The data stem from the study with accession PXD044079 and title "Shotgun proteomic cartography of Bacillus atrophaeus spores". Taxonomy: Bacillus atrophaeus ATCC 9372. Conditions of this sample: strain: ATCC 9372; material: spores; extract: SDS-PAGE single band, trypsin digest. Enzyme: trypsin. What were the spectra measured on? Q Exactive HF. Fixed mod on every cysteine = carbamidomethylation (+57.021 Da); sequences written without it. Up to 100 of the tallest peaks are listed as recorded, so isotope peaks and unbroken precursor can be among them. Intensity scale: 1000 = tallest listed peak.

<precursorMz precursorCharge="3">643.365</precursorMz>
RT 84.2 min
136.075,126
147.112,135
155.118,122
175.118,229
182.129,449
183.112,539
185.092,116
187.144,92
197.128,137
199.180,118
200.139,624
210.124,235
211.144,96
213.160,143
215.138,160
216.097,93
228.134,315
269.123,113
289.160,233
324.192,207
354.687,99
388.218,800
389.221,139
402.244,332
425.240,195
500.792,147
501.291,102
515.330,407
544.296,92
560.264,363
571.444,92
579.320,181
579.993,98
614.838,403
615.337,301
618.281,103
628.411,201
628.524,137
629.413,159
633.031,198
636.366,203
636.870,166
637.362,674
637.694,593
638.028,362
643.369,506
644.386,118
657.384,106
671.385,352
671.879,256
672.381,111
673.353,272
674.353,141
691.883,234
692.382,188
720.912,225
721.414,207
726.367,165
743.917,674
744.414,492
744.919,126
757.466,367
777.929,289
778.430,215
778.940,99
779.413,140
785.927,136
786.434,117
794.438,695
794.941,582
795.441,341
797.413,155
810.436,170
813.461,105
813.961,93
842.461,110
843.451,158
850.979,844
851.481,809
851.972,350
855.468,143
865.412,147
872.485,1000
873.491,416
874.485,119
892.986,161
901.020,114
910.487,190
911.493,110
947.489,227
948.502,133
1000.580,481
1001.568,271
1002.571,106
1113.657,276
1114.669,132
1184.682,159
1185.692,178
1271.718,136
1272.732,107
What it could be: {"QVLTSQSALKDELLINR": 0.99}
Elemental formula: C83H146N24O28 | Calculated mass: 1927.0738 Da | Source protein: Nitric-oxide reductase (BATR1942_08365, A0ABM5LXN6) | Taxon: Bacillus atrophaeus | Order not fixed by the main ion series: Q1-V2, S5-Q6
Peak assignments: 175.118 y1 +R; 289.160 y2 +N; 402.244 y3 +I; 515.330 y4 +L; 628.411 y5 +L; 757.466 y6 +E; 872.485 y7 +D; 1000.580 y8 +K; 500.792 y8^2; 1113.657 y9 +L; 1184.682 y10 +A; 1271.718 y11 +S; 636.366 y11^2; 743.917 y13^2 +SQ; 794.438 y14^2 +T; 850.979 y15^2 +L; 228.134 b2 +QV; 855.468 y7-NH3; 691.883 y12-NH3^2; 785.927 y14-NH3^2; 842.461 y15-NH3^2; 210.124 b2-H2O; 324.192 b3-NH3; 425.240 b4-NH3; 726.367 b7-H2O; 797.413 b8-H2O; 910.487 b9-H2O; 200.139 a2; 637.362 precursor-H2O^3; 187.144 internal LT-CO; 197.128 internal LT-H2O; 213.160 internal VL; 215.138 internal LT; 216.097 internal SQ; 501.291 y8^2+i; 629.413 y5+i; 636.870 y11^2+i; 637.694 precursor-H2O^3+i; 638.028 precursor-H2O^3+2i; 692.382 y12-NH3^2+i; 744.414 y13^2+i; 744.919 y13^2+2i; 786.434 y14-NH3^2+i; 794.941 y14^2+i; 795.441 y14^2+2i; 851.481 y15^2+i; 873.491 y7+i; 911.493 b9-H2O+i; 1114.669 y9+i; 1185.692 y10+i; 1272.732 y11+i